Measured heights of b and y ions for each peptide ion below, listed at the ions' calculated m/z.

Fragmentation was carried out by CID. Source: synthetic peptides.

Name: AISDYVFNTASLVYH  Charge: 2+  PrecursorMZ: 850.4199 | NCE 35
1544.763; 4 (b14) / 1515.711; 6 (y13) / 1428.679; 4 (y12) / 1381.700; 10 (b13) /
1313.652; 7 (y11) / 1282.631; 6 (b12) / 1169.547; 5 (b11) / 1150.589; 36 (y10) /
1082.515; 14 (b10) / 1051.521; 100 (y9) / 1011.478; 9 (b9) / 910.430; 11 (b8) /
904.452; 46 (y8) / 796.388; 24 (b7) / 790.409; 21 (y7) / 758.359; 16 (y13++) /
689.362; 21 (y6) / 657.330; 1 (y11++) / 649.319; 39 (b6) / 618.325; 28 (y5) /
575.798; 1 (y10++) / 550.251; 11 (b5) / 531.293; 10 (y4) / 526.264; 1 (y9++) /
418.208; 14 (y3) / 387.187; 4 (b4) / 319.140; 12 (y2) / 272.160; 1 (b3)

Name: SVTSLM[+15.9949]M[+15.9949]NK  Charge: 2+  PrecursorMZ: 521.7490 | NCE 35
955.459; 1 (y8) / 896.385; 2 (b8) / 856.390; 50 (y7) / 782.342; 1 (b7) /
755.343; 22 (y6) / 668.311; 10 (y5) / 635.307; 2 (b6) / 555.227; 18 (y4) /
488.271; 4 (b5) / 478.233; 1 (y8++) / 428.699; 100 (y7++) / 408.191; 5 (y3) /
378.175; 1 (y6++) / 375.187; 1 (b4) / 334.659; 1 (y5++) / 288.155; 8 (b3) /
278.117; 1 (y4++) / 261.156; 1 (y2) / 187.108; 10 (b2) / 147.113; 1 (y1)

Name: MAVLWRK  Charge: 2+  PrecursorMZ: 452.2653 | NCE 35
772.483; 24 (y6) / 757.418; 15 (b6) / 701.446; 67 (y5) / 602.377; 100 (y4) /
601.317; 2 (b5) / 489.293; 71 (y3) / 415.237; 7 (b4) / 386.745; 45 (y6++) /
379.213; 4 (b6++) / 351.227; 85 (y5++) / 303.214; 13 (y2) / 302.153; 54 (b3) /
203.085; 50 (b2) / 147.113; 3 (y1)

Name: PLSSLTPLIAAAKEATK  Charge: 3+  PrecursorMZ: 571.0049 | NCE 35
1213.715; 1 (y12) / 1135.672; 1 (b12) / 1112.667; 2 (y11) / 1015.615; 1 (y10) /
993.598; 1 (b10) / 922.561; 1 (b9) / 902.531; 1 (y9) / 809.477; 2 (b8) /
807.477; 7 (y16++) / 789.446; 4 (y8) / 782.951; 1 (b16++) / 750.935; 100 (y15++) /
732.427; 1 (b15++) / 718.409; 3 (y7) / 707.419; 8 (y14++) / 696.393; 1 (b7) /
663.903; 3 (y13++) / 647.372; 2 (y6) / 607.361; 9 (y12++) / 599.340; 1 (b6) /
576.335; 1 (y5) / 556.837; 6 (y11++) / 508.311; 1 (y10++) / 498.292; 1 (b5) /
451.769; 2 (y9++) / 448.240; 1 (y4) / 395.227; 1 (y8++) / 385.208; 1 (b4) /
359.708; 1 (y7++) / 324.190; 1 (y6++) / 319.198; 1 (y3) / 298.176; 1 (b3) /
248.160; 1 (y2) / 211.144; 4 (b2)

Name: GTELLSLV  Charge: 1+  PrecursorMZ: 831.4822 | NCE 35
774.461; 1 (y7) / 714.403; 100 (b7) / 673.413; 1 (y6) / 601.319; 18 (b6) /
544.370; 2 (y5) / 514.287; 14 (b5) / 431.286; 1 (y4) / 401.203; 3 (b4) /
318.202; 1 (y3) / 288.119; 1 (b3)

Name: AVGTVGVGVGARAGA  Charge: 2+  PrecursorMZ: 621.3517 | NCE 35
1170.659; 1 (y14) / 1152.648; 1 (b14) / 1095.627; 1 (b13) / 1071.591; 9 (y13) /
1024.590; 12 (b12) / 1014.569; 4 (y12) / 913.521; 20 (y11) / 868.489; 8 (b11) /
814.453; 84 (y10) / 797.452; 6 (b10) / 757.432; 17 (y9) / 740.430; 18 (b9) /
658.363; 100 (y8) / 641.362; 6 (b8) / 601.342; 18 (y7) / 585.833; 19 (y14++) /
584.340; 24 (b7) / 576.828; 59 (b14++) / 548.317; 23 (b13++) / 536.299; 21 (y13++) /
512.799; 22 (b12++) / 507.788; 5 (y12++) / 502.273; 61 (y6) / 485.272; 7 (b6) /
457.264; 3 (y11++) / 445.252; 15 (y5) / 428.250; 12 (b5) / 407.730; 1 (y10++) /
379.219; 1 (y9++) / 374.215; 15 (y4) / 329.182; 9 (b4) / 301.174; 1 (y7++) /
228.134; 1 (b3) / 218.114; 2 (y3) / 171.113; 1 (b2)